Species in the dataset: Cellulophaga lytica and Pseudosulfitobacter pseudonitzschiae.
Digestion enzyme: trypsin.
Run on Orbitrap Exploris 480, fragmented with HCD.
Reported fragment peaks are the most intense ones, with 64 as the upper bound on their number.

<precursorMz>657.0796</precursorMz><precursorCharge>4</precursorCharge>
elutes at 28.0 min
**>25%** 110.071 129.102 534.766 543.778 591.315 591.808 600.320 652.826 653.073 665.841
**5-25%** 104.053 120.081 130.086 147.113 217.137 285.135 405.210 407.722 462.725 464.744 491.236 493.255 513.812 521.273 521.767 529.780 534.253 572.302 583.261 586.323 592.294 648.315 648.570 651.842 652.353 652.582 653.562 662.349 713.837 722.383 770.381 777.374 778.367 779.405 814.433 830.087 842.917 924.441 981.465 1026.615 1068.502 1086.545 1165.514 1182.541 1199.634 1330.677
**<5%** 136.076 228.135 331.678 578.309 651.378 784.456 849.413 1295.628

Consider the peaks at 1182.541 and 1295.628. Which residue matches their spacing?
The spacing comes out at 113.087. That corresponds to leucine or isoleucine (L/I), residue mass 113.084.

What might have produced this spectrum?
  HFRPLYNGTLMINSGFDKESGNK [0.99]

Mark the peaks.
147.113: y1; 405.210: y4; 534.253: y5; 662.349: y6; 331.678: y6++; 777.374: y7; 924.441: y8; 462.725: y8++; 981.465: y9; 491.236: y9++; 1068.502: y10; 1182.541: y11; 1295.628: y12; 648.315: y12++; 713.837: y13++; 770.381: y14++; 849.413: y16++; 830.087: y22+++; 285.135: b2; 651.378: b5; 814.433: b6; 407.722: b6++; 464.744: b7++; 493.255: b8++; 1086.545: b9; 543.778: b9++; 1199.634: b10; 600.320: b10++; 1330.677: b11; 665.841: b11++; 722.383: b12++; 779.405: b13++; 129.102: y1-H2O; 130.086: y1-NH3; 1165.514: y11-NH3; 583.261: y11-NH3++; 591.315: b10-H2O++; 591.808: b10-NH3++; 842.917: b15-NH3++; 652.582: prec-H2O++++; 652.826: prec-NH3++++; 228.135: int IN; 104.053: imm. M; 110.071: imm. H; 120.081: imm. F; 136.076: imm. Y; 653.073: prec-NH3++++ iso1

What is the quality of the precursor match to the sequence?
The deviation from the calculated m/z of 657.0774 is +3.3 ppm.